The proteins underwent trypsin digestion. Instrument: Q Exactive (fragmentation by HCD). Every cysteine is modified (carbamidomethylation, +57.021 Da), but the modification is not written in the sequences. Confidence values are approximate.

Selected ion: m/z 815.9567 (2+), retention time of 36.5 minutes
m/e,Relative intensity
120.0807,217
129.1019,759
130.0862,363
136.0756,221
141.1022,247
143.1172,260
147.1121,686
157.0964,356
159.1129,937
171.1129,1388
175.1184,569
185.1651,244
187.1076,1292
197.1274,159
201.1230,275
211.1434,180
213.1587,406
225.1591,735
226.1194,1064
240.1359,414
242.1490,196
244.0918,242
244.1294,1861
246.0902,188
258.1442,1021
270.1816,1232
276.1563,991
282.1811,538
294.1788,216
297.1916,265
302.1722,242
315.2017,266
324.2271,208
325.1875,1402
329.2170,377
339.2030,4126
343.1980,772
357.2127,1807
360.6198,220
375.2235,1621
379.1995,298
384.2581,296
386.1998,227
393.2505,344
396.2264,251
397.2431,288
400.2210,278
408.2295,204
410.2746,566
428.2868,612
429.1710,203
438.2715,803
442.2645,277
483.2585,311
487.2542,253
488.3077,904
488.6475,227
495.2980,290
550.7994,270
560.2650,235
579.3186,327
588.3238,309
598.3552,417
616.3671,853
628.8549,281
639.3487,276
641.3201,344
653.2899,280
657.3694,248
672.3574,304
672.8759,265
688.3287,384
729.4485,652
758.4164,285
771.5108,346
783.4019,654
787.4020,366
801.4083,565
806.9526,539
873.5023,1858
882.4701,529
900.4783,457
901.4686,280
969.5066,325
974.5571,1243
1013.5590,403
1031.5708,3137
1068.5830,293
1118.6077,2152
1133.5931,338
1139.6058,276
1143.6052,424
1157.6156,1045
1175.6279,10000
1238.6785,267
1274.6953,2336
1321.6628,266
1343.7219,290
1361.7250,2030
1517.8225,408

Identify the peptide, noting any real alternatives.
1) IGVSVGSGTGSLQIVEK, probability 99%

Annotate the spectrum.
129.1019  y(1)-H2O+
130.0862  y(1)-NH3+
143.1172  a(2)+
147.1121  y(1)+
157.0964  internal GV
159.1129  internal VS-CO
171.1129  b(2)+
185.1651  internal IV-CO
187.1076  internal VS
201.1230  internal SL
213.1587  internal IV
226.1194  internal GVS-H2O
242.1490  internal LQ
244.1294  internal GVS
258.1442  y(2)-H2O+
270.1816  b(3)+
276.1563  y(2)+
329.2170  a(4)+
339.2030  b(4)-H2O+
343.1980  internal GVSV
357.2127  b(4)+
375.2235  y(3)+
438.2715  b(5)-H2O+
442.2645  internal SLQI
488.3077  y(4)+
495.2980  b(6)-H2O+
550.7994  y(11)-H2O++
579.3186  y(12)-H2O++
588.3238  y(12)++
598.3552  y(5)-H2O+
616.3671  y(5)+
628.8549  y(13)-H2O++
639.3487  b(8)-H2O+
672.3574  y(14)-H2O++
729.4485  y(6)+
758.4164  b(9)+
806.9526  prec-H2O++
873.5023  y(8)+
974.5571  y(9)+
1013.5590  y(10)-H2O+
1031.5708  y(10)+
1118.6077  y(11)+
1143.6052  b(13)+
1157.6156  y(12)-H2O+
1175.6279  y(12)+
1238.6785  b(14)-H2O+
1274.6953  y(13)+
1343.7219  y(14)-H2O+
1361.7250  y(14)+
1517.8225  y(16)+

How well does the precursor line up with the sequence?
The calculated value is m/z 815.9542, and the resulting error is +3.1 ppm.

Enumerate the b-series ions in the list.
b2, b3, b4, b9 and b13.